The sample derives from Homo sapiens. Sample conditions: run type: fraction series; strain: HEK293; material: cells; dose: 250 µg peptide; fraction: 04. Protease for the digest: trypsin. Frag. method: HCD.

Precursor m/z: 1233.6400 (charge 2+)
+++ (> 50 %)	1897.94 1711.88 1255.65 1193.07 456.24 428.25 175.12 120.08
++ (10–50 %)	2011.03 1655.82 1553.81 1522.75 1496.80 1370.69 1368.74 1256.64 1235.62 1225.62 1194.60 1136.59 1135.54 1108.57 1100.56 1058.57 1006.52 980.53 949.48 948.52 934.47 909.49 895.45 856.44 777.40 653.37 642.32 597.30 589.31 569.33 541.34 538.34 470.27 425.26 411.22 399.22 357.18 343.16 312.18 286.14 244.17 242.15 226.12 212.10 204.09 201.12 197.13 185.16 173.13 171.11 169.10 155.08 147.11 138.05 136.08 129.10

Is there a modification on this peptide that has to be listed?
No, none to report.

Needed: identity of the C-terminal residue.
Arginine (R)

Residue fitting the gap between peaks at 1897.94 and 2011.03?
A gap of 113.09 fits leucine or isoleucine (L/I), residue mass 113.08.

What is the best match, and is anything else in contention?
LGDAVIWGTGQLFQAQQDLLHR - almost certain, 99%

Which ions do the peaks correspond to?
120.08 = imm. F, 171.11 = b2+, 175.12 = y1+, 242.15 = internal QL, 286.14 = b3+, 312.18 = y2+, 343.16 = internal GDAV, 357.18 = b4+, 399.22 = internal DAVI, 425.26 = y3+, 428.25 = a5+, 456.24 = b5+, 470.27 = internal AVIW, 538.34 = y4+, 569.33 = b6+, 653.37 = y5+, 777.40 = y13++, 856.44 = y15++, 895.45 = b9-H2O+, 909.49 = y7+, 949.48 = y16++, 980.53 = y8+, 1108.57 = y9+, 1194.60 = b12-NH3+, 1255.65 = y10+, 1368.74 = y11+, 1496.80 = y12+, 1553.81 = y13+, 1711.88 = y15+, 1897.94 = y16+, 2011.03 = y17+